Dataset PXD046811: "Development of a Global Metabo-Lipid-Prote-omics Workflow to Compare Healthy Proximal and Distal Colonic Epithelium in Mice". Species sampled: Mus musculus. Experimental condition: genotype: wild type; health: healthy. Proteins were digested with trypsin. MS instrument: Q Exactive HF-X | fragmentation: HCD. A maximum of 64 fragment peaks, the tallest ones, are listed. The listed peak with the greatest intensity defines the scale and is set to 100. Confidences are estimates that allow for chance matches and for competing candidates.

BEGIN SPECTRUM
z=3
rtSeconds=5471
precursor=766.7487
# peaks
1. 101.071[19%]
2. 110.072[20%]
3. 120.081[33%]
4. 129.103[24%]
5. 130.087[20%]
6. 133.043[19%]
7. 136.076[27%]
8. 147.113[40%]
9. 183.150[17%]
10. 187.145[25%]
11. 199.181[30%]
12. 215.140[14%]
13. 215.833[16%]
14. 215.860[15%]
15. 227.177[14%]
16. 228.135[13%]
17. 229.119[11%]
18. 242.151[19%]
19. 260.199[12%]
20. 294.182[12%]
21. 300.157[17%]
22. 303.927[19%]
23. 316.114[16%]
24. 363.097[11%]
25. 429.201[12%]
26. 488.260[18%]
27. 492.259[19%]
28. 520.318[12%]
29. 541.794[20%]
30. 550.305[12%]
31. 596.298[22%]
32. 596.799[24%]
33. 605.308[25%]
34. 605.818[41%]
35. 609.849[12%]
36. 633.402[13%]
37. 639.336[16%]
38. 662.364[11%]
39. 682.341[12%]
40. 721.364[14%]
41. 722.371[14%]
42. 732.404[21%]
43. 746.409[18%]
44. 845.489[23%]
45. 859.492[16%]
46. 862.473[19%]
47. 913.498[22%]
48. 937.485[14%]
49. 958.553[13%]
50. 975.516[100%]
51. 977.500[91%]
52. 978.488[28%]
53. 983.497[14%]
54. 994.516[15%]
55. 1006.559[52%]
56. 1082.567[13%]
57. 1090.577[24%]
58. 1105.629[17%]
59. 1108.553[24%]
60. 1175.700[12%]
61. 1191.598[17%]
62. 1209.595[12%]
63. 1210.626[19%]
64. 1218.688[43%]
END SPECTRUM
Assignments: 101.071 = Q immonium, 110.072 = H immonium, 120.081 = F immonium, 129.103 = y1-H2O, 130.087 = y1-NH3, 147.113 = y1, 294.182 = y2, 300.157 = internal GLE, 488.260 = y9++, 492.259 = b9++, 541.794 = b10++, 605.818 = b11++, 662.364 = b12++, 975.516 = y9, 983.497 = b9, 994.516 = b19-NH3++, 1082.567 = b10, 1210.626 = b11
Best hit: SKLNHNAAFVQIPIGLEGDFK
Reliability: 90%
Formula: C105H164N28O30; Calculated monoisotopic mass: 2297.2168 Da; Bonds covered: 6 of 20; Taxon: Mus musculus; Observed mass: 2297.224 Da
Likely co-fragmented peptide: IITHPNFNGNTLDNDIM(+15.99)LIK [z=3] - 227.177 = b2, 260.199 = y2, 520.318 = y4, 633.402 = y5, 862.473 = y7, 937.485 = b8, 977.500 = y8, 1090.577 = y9, 1108.553 = b10, 1209.595 = b11